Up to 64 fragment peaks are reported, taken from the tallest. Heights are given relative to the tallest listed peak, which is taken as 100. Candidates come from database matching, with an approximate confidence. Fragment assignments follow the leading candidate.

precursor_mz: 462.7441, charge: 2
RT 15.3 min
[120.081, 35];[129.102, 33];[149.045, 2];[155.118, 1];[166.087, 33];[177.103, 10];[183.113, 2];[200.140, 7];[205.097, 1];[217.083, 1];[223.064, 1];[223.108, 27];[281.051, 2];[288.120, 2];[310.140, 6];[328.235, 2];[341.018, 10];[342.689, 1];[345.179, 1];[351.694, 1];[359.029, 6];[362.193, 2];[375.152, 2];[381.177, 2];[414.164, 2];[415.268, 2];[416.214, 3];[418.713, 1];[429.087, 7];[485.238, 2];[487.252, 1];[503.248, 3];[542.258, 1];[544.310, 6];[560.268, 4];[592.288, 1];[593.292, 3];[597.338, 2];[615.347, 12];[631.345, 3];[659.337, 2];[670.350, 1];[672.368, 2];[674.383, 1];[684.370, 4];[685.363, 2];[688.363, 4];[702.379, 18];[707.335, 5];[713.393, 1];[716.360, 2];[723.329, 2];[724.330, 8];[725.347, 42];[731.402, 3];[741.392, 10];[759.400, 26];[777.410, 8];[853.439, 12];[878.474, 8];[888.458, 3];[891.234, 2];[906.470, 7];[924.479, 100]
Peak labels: imm. F 120.081, y1 166.087, b2-NH3 183.113, b2 200.140, y2-H2O 205.097, internal-SE 217.083, y2 223.108, internal-SEA 288.120, y3 310.140, b3 328.235, b7-H2O++ 342.689, internal-KSE 345.179, b7++ 351.694, internal-SEAS 375.152, y4 381.177, b4 415.268, internal-KSEA 416.214, y8-NH3++ 418.713, b5 544.310, b6-H2O 597.338, b6 615.347, a7 674.383, b7-H2O 684.370, b7 702.379, y7-H2O 707.335, y7 725.347, a8 731.402, b8-H2O 741.392, b8 759.400, y8 853.439, precursor 924.479
Candidate: AKKSEASGF - confident
Molecular formula: C40H65N11O14; Calculated mass: 923.4712 Da; Measured neutral mass: 923.474 Da

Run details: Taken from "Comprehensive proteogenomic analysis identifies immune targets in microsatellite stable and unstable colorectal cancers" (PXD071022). The biological material was derived from Homo sapiens. Sample conditions: material: primary tumor tissue (colon); clinical group: colorectal adenocarcinoma; extract: HLA class I peptides (W6/32 immunoprecipitation). Digestion protocol: none (no protease). Acquisition instrument: Orbitrap Ascend.